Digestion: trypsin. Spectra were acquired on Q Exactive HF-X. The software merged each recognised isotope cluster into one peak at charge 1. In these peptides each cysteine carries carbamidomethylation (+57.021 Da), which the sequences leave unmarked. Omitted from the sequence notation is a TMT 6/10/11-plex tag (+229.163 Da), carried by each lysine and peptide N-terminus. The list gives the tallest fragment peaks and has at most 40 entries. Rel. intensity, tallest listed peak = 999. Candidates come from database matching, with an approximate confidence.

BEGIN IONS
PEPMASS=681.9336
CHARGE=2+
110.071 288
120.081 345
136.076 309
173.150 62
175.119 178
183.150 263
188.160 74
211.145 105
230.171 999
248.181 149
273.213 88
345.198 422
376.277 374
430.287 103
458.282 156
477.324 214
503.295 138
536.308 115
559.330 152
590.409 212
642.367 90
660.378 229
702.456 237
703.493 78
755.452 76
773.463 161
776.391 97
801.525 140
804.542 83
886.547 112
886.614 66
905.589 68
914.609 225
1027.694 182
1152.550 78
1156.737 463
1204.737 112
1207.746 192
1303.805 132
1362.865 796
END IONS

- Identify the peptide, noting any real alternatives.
  - DLTTILTK - very high, 99%

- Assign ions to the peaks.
  376.277 [y1] | 477.324 [y2] | 590.409 [y3] | 703.493 [y4] | 804.542 [y5] | 905.589 [y6] | 345.198 [b1] | 458.282 [b2] | 559.330 [b3] | 660.378 [b4] | 773.463 [b5] | 886.547 [b6] | 642.367 [b4-H2O] | 755.452 [b5-H2O] | 430.287 [a2] | 1362.865 [prec] | 230.171 [intact tag]

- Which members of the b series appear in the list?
  b1, b2, b3, b4, b5 and b6.